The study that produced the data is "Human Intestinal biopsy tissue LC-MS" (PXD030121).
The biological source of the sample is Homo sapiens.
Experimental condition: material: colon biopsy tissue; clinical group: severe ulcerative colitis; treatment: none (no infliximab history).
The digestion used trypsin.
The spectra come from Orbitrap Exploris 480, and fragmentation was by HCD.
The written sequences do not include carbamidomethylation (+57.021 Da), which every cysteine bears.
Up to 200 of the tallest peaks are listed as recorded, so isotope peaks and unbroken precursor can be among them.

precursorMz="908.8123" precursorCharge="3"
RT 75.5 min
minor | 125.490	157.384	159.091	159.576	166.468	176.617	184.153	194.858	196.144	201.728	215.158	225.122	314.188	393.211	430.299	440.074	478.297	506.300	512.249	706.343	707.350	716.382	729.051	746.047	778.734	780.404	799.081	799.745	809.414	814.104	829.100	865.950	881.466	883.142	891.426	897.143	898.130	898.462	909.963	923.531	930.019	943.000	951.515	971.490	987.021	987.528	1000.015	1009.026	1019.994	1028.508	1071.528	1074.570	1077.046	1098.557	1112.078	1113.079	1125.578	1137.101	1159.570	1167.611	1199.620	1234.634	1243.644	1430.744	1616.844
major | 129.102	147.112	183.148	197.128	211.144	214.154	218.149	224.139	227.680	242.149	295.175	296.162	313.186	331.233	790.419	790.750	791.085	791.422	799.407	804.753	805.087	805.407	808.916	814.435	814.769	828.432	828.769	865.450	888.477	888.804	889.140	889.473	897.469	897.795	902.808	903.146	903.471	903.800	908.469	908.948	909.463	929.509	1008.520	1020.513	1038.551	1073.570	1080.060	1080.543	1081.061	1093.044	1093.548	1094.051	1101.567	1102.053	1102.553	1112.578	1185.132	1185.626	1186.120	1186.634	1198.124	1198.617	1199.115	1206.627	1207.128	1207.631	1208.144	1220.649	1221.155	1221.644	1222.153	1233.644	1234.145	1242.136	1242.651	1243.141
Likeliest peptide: QLAPIWDK(+43.01)LGETYKDHENIVIAK
Reliability: 80%
Measured neutral mass: 2723.415 Da
Marked peaks: y1-H2O (129.102); y1 (147.112); W immonium (159.091); int. PI-CO (183.148); int. PI-CO iso1 (184.153); int. PI (211.144); a2 (214.154); a2 iso1 (215.158); y2 (218.149); b2-H2O (224.139); b2-NH3 (225.122); b2 (242.149); b3-H2O (295.175); b3-NH3 (296.162); b3 (313.186); b3 iso1 (314.188); y3 (331.233); b4-NH3 (393.211); y4 (430.299); b5-NH3 (506.300); int. PIWD (512.249); y13++ (780.404); y20+++ (804.753); y20+++ iso1 (805.087); y14++ (808.916); y14++ iso1 (809.414); y21+++ (828.432); y21+++ iso1 (828.769); y21+++ iso2 (829.100); y15++ (865.450); y15++ iso1 (865.950); parent-H2O+++ (902.808); parent-NH3+++ (903.146); y8 (923.531); y17-NH3++ (1000.015); y17++ (1008.520); y17++ iso1 (1009.026); y9 (1038.551); y18-NH3++ (1093.044); y18-NH3++ iso1 (1093.548); y18-NH3++ iso2 (1094.051); y18++ (1101.567); y20-NH3++ (1198.124); y20-NH3++ iso1 (1198.617); y20-NH3++ iso2 (1199.115); y20-NH3++ iso3 (1199.620); y20++ (1206.627); y20++ iso1 (1207.128); y20++ iso2 (1207.631); y21-NH3++ (1233.644); y21-NH3++ iso1 (1234.145); y21++ (1242.136); y12 (1430.744)